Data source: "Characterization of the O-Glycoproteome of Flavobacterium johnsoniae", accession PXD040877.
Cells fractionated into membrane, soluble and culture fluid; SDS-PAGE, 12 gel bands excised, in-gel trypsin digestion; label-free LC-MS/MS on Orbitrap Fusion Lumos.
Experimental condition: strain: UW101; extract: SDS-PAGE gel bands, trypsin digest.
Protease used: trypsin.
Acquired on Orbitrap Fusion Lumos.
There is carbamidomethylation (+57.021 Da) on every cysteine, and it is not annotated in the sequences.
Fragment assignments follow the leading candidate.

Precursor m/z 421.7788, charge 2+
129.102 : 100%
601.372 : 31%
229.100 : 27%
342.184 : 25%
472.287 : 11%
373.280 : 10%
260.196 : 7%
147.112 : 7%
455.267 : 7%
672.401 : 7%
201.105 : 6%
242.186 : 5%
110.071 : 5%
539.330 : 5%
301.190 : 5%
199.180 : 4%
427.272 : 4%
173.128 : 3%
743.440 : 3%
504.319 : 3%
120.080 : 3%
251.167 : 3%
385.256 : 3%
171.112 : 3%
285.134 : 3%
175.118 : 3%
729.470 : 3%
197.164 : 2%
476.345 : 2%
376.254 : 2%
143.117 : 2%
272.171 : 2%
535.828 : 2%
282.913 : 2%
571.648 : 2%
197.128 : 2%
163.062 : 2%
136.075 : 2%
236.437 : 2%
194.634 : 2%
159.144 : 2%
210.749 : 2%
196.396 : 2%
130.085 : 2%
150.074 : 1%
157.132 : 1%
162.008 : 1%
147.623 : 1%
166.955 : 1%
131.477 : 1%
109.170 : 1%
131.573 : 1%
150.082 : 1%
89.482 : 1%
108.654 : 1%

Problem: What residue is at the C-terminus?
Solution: It is lysine (K).

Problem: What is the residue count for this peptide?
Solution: 7 residues long.

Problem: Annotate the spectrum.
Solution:
* 129.102 = y1-H2O
* 130.085 = y1-NH3
* 147.112 = y1
* 242.186 = b2
* 260.196 = y2
* 301.190 = y5²⁺
* 342.184 = int. PMI
* 373.280 = y3
* 455.267 = int. PMIL
* 504.319 = y4
* 601.372 = y5
* 729.470 = y6

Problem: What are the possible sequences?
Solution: LKPMILK
Probability: 99%
Another precursor seems to contribute: VATVSLPR [z=2] - b2 171.112, y1 175.118, y2 272.171, y3 385.256, y4 472.287, y6 672.401, y7 743.440